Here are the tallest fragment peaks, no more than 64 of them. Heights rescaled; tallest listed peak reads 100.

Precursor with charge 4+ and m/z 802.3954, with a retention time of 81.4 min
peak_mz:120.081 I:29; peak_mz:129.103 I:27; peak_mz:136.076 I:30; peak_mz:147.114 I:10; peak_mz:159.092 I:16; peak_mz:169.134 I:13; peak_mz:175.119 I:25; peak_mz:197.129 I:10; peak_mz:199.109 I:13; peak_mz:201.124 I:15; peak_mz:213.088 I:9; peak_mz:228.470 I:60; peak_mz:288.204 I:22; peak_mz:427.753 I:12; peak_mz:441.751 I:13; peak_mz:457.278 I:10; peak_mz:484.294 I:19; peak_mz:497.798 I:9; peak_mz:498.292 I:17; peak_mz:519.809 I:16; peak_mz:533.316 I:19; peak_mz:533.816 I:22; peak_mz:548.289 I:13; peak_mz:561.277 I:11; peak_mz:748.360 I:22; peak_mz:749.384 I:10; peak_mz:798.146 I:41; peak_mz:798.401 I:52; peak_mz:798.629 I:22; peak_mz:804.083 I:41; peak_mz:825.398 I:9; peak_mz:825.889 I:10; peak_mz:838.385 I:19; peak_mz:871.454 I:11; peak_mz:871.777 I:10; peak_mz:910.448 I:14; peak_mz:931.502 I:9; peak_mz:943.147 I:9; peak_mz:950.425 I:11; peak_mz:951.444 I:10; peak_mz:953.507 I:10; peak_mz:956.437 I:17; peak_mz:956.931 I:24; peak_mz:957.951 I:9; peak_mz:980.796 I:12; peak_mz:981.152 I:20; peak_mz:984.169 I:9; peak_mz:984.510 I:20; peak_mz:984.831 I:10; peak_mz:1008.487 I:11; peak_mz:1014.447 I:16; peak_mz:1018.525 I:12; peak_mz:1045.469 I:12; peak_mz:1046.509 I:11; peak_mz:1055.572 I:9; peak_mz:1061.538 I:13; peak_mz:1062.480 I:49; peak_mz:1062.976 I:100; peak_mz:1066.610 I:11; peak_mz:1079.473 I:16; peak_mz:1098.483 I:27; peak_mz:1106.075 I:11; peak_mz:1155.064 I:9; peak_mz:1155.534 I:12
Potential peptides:
1) QEKRPLFLAPDFDRWLDESDAEMELR	very likely, 90%
PTMs: none | Elemental formula: C142H216N38O45S | Calculated monoisotopic mass: 3205.5502 Da | Precursor error: +0.7 ppm | Intensity explained: 46% | Backbone bonds with an ion: 9 of 25 | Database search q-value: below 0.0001 | Source protein: Very-long-chain (3R)-3-hydroxyacyl-CoA dehydratase 3 (HACD3, Q9P035) | Residues: 96-121 | Measured neutral mass: 3205.552 Da | Order not fixed by the main ion series: Q1-A9, P10-D11, F12-D13, R14-D17, S19-D20, A21-E22, M23-E24
Peak annotations:
120.081,immonium F
159.092,immonium W
175.119,y1
288.204,y2
441.751,b7-NH3^2
497.798,b8-H2O^2
498.292,b8-NH3^2
533.316,b9-H2O^2
533.816,b9-NH3^2
548.289,y4
748.360,y6
798.146,p-NH3^4
798.401,p-NH3^4 iso1
825.398,y13^2
950.425,y8
956.437,y15^2
956.931,y15^2 iso1
1055.572,b17-H2O^2
1062.480,y17^2
1062.976,y17^2 iso1
1066.610,b9-NH3
1079.473,y9

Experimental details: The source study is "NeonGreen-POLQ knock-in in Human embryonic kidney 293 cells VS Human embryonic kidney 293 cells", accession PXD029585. Organism: Homo sapiens. Recorded for this sample: strain: HEK-293T; material: nuclear extract; extract: mNeonGreen-Trap immunoprecipitation. Protein digestion was performed with trypsin. MS2 spectra: HCD, acquired on Orbitrap Exploris 480.